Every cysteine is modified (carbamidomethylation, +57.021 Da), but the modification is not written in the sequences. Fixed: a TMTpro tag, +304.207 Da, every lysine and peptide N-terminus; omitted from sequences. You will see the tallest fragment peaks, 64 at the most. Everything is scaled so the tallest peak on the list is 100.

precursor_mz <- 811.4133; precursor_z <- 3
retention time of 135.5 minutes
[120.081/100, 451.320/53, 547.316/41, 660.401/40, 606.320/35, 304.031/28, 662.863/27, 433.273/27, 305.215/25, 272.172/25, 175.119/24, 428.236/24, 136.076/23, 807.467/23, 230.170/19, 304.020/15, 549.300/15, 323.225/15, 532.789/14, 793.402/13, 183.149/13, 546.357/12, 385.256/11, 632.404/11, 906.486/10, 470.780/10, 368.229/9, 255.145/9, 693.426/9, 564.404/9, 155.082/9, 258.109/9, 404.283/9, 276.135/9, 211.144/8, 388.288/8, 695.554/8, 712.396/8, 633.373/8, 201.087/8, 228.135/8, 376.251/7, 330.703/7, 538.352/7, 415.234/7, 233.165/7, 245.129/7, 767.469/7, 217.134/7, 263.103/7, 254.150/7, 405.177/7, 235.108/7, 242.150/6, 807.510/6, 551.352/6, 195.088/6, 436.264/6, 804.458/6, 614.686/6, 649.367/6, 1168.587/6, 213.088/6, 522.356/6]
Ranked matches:
* QNLFQEAEDFLCTFLPR (99%)
Modifications: only the fixed ones | Chemical formula: C104[13C]7H167N25[15N]2O32S | Mass error: +0.6 ppm | Share of listed intensity explained: 42% | Backbone bonds with an ion: 11 of 16 | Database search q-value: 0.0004 | Observed mass: 2431.218 Da | Stretches of unproven order: Q5-E8, D9-F10, T13-F14
Assigned peaks:
Imm-F: 120.081
y1+: 175.119
y2-NH3+: 255.145
y2+: 272.172
intact tag: 305.215
y3-NH3+: 368.229
y3+: 385.256
internal FQE: 405.177
b1+: 433.273
b2+: 547.316
a3+: 632.404
y5+: 633.373
b3+: 660.401
y6+: 793.402
b4+: 807.467
y7+: 906.486
y9+: 1168.587

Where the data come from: The sample derives from Rattus norvegicus. Enzyme used for proteolysis: trypsin. Instrument: Q Exactive HF, HCD.